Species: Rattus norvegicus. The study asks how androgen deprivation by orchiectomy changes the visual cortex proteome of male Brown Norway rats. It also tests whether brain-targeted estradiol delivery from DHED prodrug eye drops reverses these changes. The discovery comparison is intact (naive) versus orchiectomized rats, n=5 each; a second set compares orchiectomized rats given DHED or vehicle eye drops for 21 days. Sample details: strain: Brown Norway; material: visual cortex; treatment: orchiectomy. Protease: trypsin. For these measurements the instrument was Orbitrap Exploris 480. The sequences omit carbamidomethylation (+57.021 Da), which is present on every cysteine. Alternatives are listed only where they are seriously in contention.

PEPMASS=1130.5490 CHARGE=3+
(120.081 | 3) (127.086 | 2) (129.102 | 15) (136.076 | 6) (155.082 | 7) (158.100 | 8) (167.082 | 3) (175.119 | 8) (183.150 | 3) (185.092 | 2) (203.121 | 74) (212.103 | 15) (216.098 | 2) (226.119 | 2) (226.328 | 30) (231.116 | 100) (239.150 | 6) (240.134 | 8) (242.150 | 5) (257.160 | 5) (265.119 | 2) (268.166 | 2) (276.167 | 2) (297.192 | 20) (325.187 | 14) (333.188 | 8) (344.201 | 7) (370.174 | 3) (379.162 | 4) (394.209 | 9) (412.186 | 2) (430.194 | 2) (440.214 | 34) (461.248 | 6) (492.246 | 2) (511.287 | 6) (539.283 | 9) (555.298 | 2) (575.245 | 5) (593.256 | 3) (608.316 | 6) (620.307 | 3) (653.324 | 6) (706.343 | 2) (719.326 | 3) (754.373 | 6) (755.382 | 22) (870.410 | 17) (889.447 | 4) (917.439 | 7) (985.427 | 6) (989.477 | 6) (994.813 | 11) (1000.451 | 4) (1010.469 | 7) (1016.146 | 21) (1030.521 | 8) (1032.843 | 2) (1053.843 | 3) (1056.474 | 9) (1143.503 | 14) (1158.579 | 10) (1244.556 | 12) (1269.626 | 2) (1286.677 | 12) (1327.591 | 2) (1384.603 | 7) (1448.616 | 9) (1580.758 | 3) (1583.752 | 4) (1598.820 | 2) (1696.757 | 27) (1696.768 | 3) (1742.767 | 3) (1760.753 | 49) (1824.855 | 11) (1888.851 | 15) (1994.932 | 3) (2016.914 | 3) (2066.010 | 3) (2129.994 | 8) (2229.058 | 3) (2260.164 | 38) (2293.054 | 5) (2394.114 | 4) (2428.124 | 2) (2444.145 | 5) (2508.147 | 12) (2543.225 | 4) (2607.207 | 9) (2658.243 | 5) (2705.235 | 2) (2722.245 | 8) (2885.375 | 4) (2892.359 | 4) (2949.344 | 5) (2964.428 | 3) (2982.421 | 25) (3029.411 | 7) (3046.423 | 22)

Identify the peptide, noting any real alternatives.
MVIPGGIDVNTYLQKPSQGM[Oxidation]TSADDFFQGTR
Estimated confidence: strong, 90%

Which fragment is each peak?
y1 = 175.119; y2 = 276.167; y3 = 333.188; y4 = 461.248; y5 = 608.316; y6 = 755.382; y7 = 870.410; y9 = 1056.474; y10 = 1143.503; y11 = 1244.556; y13 = 1448.616; y16 = 1760.753; y17 = 1888.851; y18 = 2016.914; y19 = 2129.994; y20 = 2293.054; y21 = 2394.114; y22 = 2508.147; y23 = 2607.207; y24 = 2722.245; y26 = 2892.359; y27 = 2949.344; y28 = 3046.423; y28^3 = 1016.146; y29^3 = 1053.843; b2 = 231.116; b3 = 344.201; b6 = 555.298; y12-CH4SO = 1327.591; y16-CH4SO = 1696.757; y17-CH4SO = 1824.855; y18-NH3^2 = 1000.451; y20-CH4SO = 2229.058; y22-CH4SO = 2444.145; y23-CH4SO = 2543.225; y24-CH4SO = 2658.243; y24-NH3 = 2705.235; y27-CH4SO = 2885.375; y28-CH4SO = 2982.421; y28-NH3 = 3029.411; b22-H2O^2 = 1158.579; a2 = 203.121; internal PG-CO = 127.086; internal PG = 155.082; internal PS-H2O = 167.082; internal PS = 185.092; internal PGG = 212.103; internal NT = 216.098; internal LQ = 242.150; internal QK = 257.160; internal TY = 265.119; internal IPG = 268.166; internal IPGG = 325.187; internal PSQG = 370.174; internal NTY = 379.162; internal DVNT = 430.194; internal PGGID = 440.214; internal NTYL = 492.246; internal PGGIDV = 539.283; imm F = 120.081; imm Y = 136.076